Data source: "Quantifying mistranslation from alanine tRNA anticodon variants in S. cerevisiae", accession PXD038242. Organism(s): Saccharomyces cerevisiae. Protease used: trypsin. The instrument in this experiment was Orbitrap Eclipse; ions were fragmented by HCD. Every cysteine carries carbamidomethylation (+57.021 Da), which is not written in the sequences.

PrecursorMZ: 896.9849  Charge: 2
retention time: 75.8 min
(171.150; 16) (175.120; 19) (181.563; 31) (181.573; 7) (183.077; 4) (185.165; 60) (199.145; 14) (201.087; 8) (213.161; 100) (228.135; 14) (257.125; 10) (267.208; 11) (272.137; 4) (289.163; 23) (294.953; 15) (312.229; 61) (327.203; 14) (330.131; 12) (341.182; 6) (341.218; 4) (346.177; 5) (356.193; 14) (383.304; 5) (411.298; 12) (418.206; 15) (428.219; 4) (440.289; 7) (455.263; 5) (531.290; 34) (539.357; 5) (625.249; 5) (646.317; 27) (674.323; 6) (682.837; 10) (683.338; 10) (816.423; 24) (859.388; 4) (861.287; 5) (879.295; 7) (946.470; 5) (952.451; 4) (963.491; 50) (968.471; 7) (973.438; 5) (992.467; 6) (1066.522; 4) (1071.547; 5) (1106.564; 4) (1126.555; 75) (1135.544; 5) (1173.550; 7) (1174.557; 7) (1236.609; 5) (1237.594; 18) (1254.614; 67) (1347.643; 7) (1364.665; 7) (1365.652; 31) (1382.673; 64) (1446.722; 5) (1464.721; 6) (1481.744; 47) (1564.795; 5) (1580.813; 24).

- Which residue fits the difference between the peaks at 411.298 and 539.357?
  Taking the difference yields 128.059, in agreement with glutamine (Q), residue mass 128.059.

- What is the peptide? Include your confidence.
  IVVVQQYFK[Acetyl]DLENR
Confidence in the match: 99%

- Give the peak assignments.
  171.150 is internal VV-CO; 175.120 is y1+; 185.165 is a2+; 199.145 is internal VV; 213.161 is b2+; 228.135 is internal VQ; 257.125 is internal QQ; 272.137 is y2-NH3+; 289.163 is y2+; 312.229 is b3+; 327.203 is internal VVQ; 356.193 is internal VQQ; 383.304 is a4+; 411.298 is b4+; 418.206 is y3+; 455.263 is internal VVQQ; 531.290 is y4+; 539.357 is b5+; 646.317 is y5+; 682.837 is y10-H2O++; 683.338 is y10-H2O++ 13C; 816.423 is y6+; 946.470 is y7-NH3+; 963.491 is y7+; 1126.555 is y8+; 1236.609 is y9-H2O+; 1237.594 is y9-NH3+; 1254.614 is y9+; 1364.665 is y10-H2O+; 1365.652 is y10-NH3+; 1382.673 is y10+; 1464.721 is y11-NH3+; 1481.744 is y11+; 1580.813 is y12+

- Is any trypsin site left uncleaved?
  No site was missed.

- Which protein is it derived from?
  Ubiquitin carboxyl-terminal hydrolase 15 (UBP15, P50101), residues 1119 to 1132.